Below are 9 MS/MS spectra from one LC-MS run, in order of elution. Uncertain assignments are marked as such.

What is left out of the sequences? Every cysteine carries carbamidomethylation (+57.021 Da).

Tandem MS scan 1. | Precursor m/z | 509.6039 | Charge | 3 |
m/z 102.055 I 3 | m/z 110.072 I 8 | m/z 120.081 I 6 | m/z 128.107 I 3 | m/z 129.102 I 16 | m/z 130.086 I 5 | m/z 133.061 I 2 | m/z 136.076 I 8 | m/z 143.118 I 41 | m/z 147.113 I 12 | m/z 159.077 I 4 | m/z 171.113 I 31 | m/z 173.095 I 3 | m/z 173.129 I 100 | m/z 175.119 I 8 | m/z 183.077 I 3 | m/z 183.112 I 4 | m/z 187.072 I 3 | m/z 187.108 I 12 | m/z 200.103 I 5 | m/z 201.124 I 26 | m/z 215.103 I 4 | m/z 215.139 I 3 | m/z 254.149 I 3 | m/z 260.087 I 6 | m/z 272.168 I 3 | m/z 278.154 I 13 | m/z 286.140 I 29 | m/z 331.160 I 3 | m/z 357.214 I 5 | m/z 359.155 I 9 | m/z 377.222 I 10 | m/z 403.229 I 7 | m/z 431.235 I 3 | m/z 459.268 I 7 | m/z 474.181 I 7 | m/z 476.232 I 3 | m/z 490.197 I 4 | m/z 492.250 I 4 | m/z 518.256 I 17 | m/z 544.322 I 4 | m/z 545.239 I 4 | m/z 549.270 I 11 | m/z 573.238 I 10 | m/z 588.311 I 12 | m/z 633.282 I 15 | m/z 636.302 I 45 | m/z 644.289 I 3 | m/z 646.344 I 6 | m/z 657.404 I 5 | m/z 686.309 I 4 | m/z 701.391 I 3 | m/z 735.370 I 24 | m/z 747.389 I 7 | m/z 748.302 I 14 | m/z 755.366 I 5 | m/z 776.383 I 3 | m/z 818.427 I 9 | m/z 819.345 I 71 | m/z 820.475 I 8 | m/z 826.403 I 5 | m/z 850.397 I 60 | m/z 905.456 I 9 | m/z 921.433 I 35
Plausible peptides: {"KGPEATGNALENGLR": 0.90}
Intensity explained: 5% | Protein match: Ankyrin (DPMN_032705, A0A9D4RI74) | Measured neutral mass: 1525.790 Da | Stretches of unproven order: K1-N8, N12-L14
Peaks accounted for: {"102.055": "E immonium", "175.119": "y1", "459.268": "y4", "588.311": "y5", "701.391": "y6", "755.366": "b8", "826.403": "b9"}

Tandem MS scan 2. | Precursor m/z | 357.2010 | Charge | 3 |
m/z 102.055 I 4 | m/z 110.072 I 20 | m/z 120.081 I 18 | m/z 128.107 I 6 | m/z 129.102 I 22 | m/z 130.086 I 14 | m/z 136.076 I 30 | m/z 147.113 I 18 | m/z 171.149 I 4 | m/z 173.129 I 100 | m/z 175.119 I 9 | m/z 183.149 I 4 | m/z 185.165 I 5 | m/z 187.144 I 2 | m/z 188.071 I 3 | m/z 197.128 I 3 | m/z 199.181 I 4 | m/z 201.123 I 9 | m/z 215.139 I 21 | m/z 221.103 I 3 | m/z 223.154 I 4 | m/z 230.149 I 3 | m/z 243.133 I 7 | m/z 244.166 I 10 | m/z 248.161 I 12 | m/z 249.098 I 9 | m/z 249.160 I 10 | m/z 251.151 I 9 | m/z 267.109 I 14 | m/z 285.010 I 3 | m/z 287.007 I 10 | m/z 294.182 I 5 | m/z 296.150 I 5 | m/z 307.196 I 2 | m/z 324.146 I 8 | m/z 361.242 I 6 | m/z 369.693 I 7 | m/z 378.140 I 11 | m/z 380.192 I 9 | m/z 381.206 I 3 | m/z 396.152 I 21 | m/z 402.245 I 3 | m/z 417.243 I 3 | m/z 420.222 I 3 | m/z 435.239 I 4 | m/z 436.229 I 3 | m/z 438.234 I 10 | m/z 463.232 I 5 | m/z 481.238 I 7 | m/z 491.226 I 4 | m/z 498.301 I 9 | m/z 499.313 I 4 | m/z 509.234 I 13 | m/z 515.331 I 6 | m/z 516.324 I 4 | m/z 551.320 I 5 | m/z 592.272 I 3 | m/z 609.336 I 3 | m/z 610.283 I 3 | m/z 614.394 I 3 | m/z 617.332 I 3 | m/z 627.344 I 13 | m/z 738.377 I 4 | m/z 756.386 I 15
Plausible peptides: {"SLLEEHITK": 0.99}
Intensity explained: 54% | Protein match: Ubiquitin carboxyl-terminal hydrolase 14 (DPMN_040249, A0A9D4CWC0) | Measured neutral mass: 1068.581 Da | Stretches of unproven order: S1-L2
Peaks accounted for: {"102.055": "E immonium", "110.072": "H immonium", "129.102": "y1-H2O", "130.086": "y1-NH3", "147.113": "y1", "173.129": "a2", "201.123": "b2", "230.149": "y2-H2O", "248.161": "y2", "361.242": "y3", "369.693": "y6-H2O 2+", "378.140": "int(EEH-H2O)", "380.192": "int(EHI)", "396.152": "int(EEH)", "435.239": "y7 2+", "481.238": "int(EHIT)", "498.301": "y4", "509.234": "int(LEEH)", "609.336": "y5-H2O", "627.344": "y5", "738.377": "y6-H2O", "756.386": "y6"}

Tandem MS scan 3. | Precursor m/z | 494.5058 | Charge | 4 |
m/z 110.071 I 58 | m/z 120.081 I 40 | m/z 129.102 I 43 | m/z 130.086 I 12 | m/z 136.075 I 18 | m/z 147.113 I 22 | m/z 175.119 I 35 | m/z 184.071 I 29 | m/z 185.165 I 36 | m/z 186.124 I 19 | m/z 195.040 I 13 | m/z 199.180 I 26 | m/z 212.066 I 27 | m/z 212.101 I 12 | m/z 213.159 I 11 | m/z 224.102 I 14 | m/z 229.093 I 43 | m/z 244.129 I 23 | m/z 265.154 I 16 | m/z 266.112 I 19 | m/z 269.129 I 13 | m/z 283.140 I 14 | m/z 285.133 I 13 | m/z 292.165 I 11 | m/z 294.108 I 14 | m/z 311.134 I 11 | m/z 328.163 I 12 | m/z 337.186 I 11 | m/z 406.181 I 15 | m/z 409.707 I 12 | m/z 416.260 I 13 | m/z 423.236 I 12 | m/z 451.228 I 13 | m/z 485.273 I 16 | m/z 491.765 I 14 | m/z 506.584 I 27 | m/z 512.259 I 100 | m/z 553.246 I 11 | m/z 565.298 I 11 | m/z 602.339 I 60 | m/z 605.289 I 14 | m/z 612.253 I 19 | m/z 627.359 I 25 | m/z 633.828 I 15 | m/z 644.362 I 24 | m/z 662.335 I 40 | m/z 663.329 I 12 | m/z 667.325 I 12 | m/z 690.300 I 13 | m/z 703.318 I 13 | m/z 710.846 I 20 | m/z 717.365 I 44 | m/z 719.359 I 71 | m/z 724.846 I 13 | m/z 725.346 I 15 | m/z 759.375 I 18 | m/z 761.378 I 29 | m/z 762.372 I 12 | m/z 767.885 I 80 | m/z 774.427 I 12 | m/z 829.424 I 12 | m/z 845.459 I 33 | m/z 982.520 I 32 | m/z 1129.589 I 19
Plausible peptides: {"NNVIPNGHFHKDWQIR": 0.99}
Intensity explained: 61% | Protein match: 60S ribosomal protein L13 (DPMN_177720, A0A9D4IKG3) | Measured neutral mass: 1973.994 Da | Stretches of unproven order: Q14-I15
Peaks accounted for: {"110.071": "H immonium", "120.081": "F immonium", "175.119": "y1", "185.165": "int(VI-CO)", "212.066": "b2-NH3", "212.101": "int(PN)", "213.159": "int(VI)", "229.093": "b2", "244.129": "int(KD)", "285.133": "int(HF)", "311.134": "b3-NH3", "328.163": "b3", "406.181": "int(PNGH)", "416.260": "y3", "423.236": "y6 2+", "491.765": "y7 2+", "512.259": "y12 3+", "565.298": "y8 2+", "602.339": "y4", "633.828": "y9 2+", "662.335": "y10 2+", "710.846": "y11-NH3 2+", "717.365": "y5", "719.359": "y11 2+", "759.375": "y12-NH3 2+", "767.885": "y12 2+", "845.459": "y6", "982.520": "y7", "1129.589": "y8"}

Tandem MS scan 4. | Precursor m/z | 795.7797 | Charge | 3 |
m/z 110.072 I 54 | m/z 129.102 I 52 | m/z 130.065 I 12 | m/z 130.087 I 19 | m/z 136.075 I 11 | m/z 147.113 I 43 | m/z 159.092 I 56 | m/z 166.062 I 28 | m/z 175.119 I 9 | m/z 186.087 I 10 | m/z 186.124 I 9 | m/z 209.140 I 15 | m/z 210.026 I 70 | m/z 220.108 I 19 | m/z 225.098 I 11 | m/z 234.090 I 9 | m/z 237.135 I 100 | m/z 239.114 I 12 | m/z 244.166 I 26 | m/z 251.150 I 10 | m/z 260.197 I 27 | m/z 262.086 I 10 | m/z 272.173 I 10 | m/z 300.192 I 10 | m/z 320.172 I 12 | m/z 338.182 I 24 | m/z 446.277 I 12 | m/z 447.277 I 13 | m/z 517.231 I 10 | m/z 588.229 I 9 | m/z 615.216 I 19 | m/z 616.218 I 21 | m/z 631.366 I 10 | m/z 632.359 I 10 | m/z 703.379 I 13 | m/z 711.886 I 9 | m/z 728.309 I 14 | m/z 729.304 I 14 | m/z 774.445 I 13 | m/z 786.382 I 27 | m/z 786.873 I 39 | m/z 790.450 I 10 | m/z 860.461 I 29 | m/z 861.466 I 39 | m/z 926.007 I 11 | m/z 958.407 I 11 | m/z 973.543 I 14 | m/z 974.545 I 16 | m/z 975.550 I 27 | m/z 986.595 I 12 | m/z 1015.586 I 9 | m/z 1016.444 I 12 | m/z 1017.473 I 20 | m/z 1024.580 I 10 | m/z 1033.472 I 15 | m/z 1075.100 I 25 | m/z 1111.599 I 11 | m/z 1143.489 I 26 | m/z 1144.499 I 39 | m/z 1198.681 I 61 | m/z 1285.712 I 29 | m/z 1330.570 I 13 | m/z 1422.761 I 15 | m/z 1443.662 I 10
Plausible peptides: {"VHTVVISVQHSPDITVEQLRK": 0.90}
Intensity explained: 40% | Protein match: S-adenosylmethionine synthase (DPMN_024154, A0A9D4RC16) | Measured neutral mass: 2384.317 Da | Stretches of unproven order: V1-H2, V4-Q9, P12-D13, I14-R20
Peaks accounted for: {"110.072": "H immonium", "129.102": "y1-H2O", "130.087": "y1-NH3", "147.113": "y1", "209.140": "a2", "237.135": "b2", "300.192": "int(TVV)", "320.172": "b3-H2O", "338.182": "b3", "703.379": "y12-NH3 2+", "711.886": "y12 2+", "860.461": "y15-NH3 2+", "986.595": "y8", "1015.586": "y18-H2O 2+", "1024.580": "y18 2+", "1075.100": "y19 2+", "1111.599": "b20-NH3 2+", "1198.681": "y10", "1285.712": "y11", "1422.761": "y12"}

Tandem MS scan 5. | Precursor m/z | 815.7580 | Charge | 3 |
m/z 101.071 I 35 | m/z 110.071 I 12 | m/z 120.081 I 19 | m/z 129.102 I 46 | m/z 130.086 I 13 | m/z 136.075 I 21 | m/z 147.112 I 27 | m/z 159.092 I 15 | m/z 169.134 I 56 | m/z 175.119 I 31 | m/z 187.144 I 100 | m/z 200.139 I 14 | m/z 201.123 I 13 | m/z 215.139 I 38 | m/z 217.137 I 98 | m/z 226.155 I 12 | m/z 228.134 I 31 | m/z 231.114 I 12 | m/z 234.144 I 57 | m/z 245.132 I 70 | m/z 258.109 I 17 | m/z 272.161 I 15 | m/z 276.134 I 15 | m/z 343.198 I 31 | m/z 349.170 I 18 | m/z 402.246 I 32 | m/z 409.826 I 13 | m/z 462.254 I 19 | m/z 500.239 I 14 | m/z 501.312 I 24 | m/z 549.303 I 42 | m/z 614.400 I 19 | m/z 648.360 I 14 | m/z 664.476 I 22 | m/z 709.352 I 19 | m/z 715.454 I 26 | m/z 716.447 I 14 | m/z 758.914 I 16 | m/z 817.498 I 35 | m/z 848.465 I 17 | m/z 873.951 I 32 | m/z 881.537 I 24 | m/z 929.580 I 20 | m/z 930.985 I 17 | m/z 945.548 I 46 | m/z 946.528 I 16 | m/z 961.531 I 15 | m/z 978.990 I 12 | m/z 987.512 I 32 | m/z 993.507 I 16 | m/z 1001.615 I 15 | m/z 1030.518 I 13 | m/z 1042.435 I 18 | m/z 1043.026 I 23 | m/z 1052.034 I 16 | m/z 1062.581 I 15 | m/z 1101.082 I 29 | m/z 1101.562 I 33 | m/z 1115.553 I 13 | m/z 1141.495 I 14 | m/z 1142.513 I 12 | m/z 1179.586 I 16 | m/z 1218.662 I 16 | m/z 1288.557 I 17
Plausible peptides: {"IMVQNIDDVLQRGDSLSVLDSK": 0.90}
Intensity explained: 35% | Protein match: Vesicle-trafficking protein SEC22b (DPMN_148282, A0A9D4FBK0) | Measured neutral mass: 2444.252 Da | Stretches of unproven order: I1-M2, V3-Q4, N5-I6, V9-D14, S15-L16, S17-V18
Peaks accounted for: {"101.071": "Q immonium", "129.102": "y1-H2O", "130.086": "y1-NH3", "147.112": "y1", "217.137": "a2", "234.144": "y2", "245.132": "b2", "272.161": "y5-H2O 2+", "349.170": "y3", "462.254": "y4", "648.360": "y6", "758.914": "y14 2+", "848.465": "y8", "873.951": "y16 2+", "978.990": "y18-NH3 2+", "987.512": "y18 2+", "1043.026": "y19-NH3 2+", "1101.082": "y20 2+"}

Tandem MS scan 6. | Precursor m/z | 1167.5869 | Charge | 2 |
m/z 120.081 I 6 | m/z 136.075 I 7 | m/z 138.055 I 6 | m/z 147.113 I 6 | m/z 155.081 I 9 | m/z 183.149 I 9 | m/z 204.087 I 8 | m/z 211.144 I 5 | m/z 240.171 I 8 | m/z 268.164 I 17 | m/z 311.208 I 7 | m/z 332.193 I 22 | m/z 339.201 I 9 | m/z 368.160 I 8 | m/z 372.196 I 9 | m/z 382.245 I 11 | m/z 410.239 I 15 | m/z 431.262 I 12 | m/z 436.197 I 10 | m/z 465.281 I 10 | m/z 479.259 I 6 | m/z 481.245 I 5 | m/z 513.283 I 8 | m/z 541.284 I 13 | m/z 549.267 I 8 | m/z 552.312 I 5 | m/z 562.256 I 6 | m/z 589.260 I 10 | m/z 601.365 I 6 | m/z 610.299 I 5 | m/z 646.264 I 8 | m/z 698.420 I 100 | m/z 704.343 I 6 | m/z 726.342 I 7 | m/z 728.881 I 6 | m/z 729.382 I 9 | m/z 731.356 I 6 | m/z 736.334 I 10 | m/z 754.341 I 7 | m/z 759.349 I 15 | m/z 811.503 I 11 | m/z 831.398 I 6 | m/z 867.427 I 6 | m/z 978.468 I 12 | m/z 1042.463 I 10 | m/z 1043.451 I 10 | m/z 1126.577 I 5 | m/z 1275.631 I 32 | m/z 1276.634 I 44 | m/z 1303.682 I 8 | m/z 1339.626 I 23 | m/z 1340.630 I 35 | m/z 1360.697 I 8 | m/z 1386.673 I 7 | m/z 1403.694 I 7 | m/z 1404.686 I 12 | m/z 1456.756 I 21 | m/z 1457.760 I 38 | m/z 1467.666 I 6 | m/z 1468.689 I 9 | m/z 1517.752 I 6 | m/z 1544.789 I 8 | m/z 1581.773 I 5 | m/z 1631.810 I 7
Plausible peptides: {"GPIAAMYSSPGPCYALPGLVGQK": 0.99}
Intensity explained: 41% | Protein match: Outer dense fiber protein 3 (DPMN_052261, A0A9D4CL53) | Measured neutral mass: 2333.159 Da | Stretches of unproven order: G1-P2, P10-A15, G18-L19, G21-Q22
Peaks accounted for: {"136.075": "Y immonium", "147.113": "y1", "155.081": "b2", "240.171": "a3", "268.164": "b3", "311.208": "a4", "332.193": "y3", "339.201": "b4", "382.245": "a5", "410.239": "b5", "431.262": "y4", "513.283": "a6", "541.284": "b6", "552.312": "int(PGLVGQ)", "601.365": "y6", "646.264": "int(PGPCYA)", "698.420": "y7", "704.343": "b7", "728.881": "y14 2+", "729.382": "y14 2+ isotope", "811.503": "y8", "1456.756": "y14"}

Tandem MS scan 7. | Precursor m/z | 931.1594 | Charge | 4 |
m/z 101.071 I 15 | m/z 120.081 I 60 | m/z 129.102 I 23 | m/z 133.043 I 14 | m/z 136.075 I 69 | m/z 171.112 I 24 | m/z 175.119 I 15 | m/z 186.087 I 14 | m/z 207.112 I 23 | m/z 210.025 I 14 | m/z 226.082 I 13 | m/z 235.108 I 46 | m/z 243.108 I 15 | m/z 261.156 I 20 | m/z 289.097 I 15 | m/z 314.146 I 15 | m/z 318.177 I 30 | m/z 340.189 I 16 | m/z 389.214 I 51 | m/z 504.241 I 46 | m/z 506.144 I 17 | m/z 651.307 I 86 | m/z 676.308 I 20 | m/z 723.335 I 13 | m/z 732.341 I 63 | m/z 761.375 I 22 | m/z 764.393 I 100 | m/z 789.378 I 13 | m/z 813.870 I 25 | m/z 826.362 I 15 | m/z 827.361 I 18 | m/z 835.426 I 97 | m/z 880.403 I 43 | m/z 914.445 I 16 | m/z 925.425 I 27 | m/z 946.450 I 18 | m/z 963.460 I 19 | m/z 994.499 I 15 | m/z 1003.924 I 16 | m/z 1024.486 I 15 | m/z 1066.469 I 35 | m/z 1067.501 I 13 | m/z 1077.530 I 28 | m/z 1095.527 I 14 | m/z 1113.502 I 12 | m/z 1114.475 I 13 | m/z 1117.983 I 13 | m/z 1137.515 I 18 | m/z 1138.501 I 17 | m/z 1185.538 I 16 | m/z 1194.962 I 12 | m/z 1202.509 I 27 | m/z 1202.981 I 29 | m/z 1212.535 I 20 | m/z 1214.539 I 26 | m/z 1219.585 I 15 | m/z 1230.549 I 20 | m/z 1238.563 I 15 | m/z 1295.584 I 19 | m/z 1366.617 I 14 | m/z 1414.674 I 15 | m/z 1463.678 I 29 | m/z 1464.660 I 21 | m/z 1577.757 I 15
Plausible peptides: {"GACGCGPSNNDNQFPWNHSGFVVAANQALFDAGGGK": 0.90}
Intensity explained: 41% | Measured neutral mass: 3720.608 Da | Stretches of unproven order: G1-C3, G4-C5, G6-A25, N26-Q27, G34-K36
Peaks accounted for: {"101.071": "a2", "120.081": "F immonium", "129.102": "y1-H2O", "133.043": "C(cam) immonium", "186.087": "int(AGG)", "243.108": "int(AGGG)", "261.156": "y3", "289.097": "b3", "314.146": "int(ANQ)", "318.177": "y4", "389.214": "y5", "504.241": "y6", "506.144": "b5", "651.307": "y7", "764.393": "y8", "835.426": "y9", "914.445": "y19-H2O 2+", "946.450": "y10-NH3", "1077.530": "y11"}

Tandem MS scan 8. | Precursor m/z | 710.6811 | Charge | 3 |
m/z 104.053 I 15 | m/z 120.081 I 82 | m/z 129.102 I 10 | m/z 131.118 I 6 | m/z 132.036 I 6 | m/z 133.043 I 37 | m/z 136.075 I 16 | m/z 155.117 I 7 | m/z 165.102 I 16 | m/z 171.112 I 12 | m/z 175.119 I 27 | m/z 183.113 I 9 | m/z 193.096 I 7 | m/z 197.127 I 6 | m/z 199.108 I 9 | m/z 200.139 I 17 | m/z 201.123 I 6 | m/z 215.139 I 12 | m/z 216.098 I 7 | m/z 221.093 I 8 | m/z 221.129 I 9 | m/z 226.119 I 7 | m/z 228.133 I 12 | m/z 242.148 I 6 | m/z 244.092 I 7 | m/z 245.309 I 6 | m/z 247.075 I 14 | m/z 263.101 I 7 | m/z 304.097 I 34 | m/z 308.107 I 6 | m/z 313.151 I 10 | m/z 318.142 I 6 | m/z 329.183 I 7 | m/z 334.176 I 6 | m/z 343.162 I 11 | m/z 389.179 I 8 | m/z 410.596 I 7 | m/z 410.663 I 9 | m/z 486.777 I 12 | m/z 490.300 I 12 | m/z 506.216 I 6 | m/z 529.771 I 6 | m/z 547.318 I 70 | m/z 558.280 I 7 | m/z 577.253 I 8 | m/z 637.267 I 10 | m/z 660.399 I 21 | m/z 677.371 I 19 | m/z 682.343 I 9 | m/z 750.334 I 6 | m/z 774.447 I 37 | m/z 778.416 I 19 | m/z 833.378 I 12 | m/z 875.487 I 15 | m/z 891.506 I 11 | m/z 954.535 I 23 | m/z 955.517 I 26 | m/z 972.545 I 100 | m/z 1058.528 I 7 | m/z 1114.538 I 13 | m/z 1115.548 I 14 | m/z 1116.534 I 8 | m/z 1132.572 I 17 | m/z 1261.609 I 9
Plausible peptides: {"MDGLGYLTFCPTNLGTTLR": 0.99}
Intensity explained: 75% | Protein match: Arginine kinase (DPMN_045310, A0A9D4I1A3) | Measured neutral mass: 2129.021 Da | Stretches of unproven order: M1-D2, L4-Y6, L7-F9, T16-L18
Peaks accounted for: {"104.053": "M immonium", "120.081": "F immonium", "133.043": "C(cam) immonium", "136.075": "Y immonium", "171.112": "int(GL)", "175.119": "y1", "193.096": "int(GY-CO)", "197.127": "int(LT-H2O)", "199.108": "int(PT)", "200.139": "int(NL-CO)", "215.139": "int(LT)", "216.098": "int(TN)", "221.093": "int(GY)", "228.133": "int(NL)", "247.075": "b2", "304.097": "b3", "308.107": "int(FC)", "313.151": "int(PTN)", "329.183": "int(TNL)", "334.176": "int(LGY)", "343.162": "int(DGLG)", "486.777": "y9 2+", "490.300": "y4", "547.318": "y5", "558.280": "y10-NH3 2+", "637.267": "b6", "660.399": "y6", "682.343": "y12-NH3 2+", "774.447": "y7", "833.378": "b8-H2O", "875.487": "y8", "954.535": "y9-H2O", "955.517": "y9-NH3", "972.545": "y9", "1115.548": "y10-NH3", "1132.572": "y10"}

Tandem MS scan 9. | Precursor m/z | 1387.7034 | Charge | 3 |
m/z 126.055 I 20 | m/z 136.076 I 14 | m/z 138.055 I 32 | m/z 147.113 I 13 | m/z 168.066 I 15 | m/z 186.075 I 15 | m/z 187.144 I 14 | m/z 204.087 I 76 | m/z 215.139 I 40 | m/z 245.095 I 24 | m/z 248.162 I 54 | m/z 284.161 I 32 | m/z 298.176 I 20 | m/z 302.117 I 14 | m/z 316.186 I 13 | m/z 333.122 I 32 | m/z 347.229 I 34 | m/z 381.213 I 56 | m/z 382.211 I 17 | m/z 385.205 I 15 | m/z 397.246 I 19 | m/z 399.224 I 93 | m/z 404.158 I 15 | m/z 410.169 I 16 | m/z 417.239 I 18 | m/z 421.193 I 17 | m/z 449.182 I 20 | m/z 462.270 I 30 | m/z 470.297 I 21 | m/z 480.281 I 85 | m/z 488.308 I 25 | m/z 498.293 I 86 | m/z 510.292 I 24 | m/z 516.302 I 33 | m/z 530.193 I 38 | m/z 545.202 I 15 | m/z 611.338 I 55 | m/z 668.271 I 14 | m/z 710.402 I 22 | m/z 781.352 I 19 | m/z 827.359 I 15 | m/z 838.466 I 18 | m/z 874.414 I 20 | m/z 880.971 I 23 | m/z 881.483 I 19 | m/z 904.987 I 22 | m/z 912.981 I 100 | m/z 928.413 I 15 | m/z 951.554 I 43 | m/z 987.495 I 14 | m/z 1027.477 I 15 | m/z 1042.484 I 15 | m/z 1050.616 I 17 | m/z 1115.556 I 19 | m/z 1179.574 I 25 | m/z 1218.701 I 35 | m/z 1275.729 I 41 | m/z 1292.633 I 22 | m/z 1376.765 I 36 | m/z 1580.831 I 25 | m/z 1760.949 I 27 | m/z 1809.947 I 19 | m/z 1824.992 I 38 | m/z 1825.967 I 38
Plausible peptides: {"TLTTVPDMGEPSLTLYTAM[+15.9949]GQIPM[+15.9949]GFTGPAVLQVTYVTK": 0.80, "TLTTVPDM[+15.9949]GEPSLTLYTAMGQIPM[+15.9949]GFTGPAVLQVTYVTK": 0.05}
Too few site-determining ions to place the modification firmly.
Protein match: Uncharacterized protein (DPMN_097920, A0A9D4LBC7) | Measured neutral mass: 4160.088 Da
Peaks accounted for (best match): {"136.076": "Y immonium", "147.113": "y1", "187.144": "a2", "215.139": "b2", "245.095": "int(PM[+15.9949])", "248.162": "y2", "298.176": "b3-H2O", "302.117": "int(PM[+15.9949]G)", "316.186": "b3", "333.122": "int(M[+15.9949]GQ)", "347.229": "y3", "399.224": "b4-H2O", "404.158": "int(AM[+15.9949]GQ)", "417.239": "b4", "449.182": "int(PM[+15.9949]GF)", "488.308": "a5", "498.293": "b5-H2O", "510.292": "y4", "516.302": "b5", "530.193": "int(PDMGE)", "611.338": "y5", "710.402": "y6", "838.466": "y7", "912.981": "y17 2+", "951.554": "y8", "1027.477": "b10-H2O", "1050.616": "y9", "1218.701": "y11", "1275.729": "y12", "1376.765": "y13", "1760.949": "y17-CH4SO"}

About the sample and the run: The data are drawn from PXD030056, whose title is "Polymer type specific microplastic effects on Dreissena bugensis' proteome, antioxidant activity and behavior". Sample organism: Dreissena rostriformis bugensis. Quagga mussels (Dreissena bugensis) were exposed for nine days to microplastic particles of polyamide, polyethylene terephthalate, polystyrene or polylactic acid, or to ground mussel shell as a natural particle control. Behaviour, antioxidant enzyme activity and the digestive gland proteome were compared between exposure groups. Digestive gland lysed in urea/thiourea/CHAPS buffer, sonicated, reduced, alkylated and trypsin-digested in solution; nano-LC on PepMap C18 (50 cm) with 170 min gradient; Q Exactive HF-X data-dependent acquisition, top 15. Experimental condition: material: digestive gland. Enzyme: trypsin. The instrument was Q Exactive HF-X.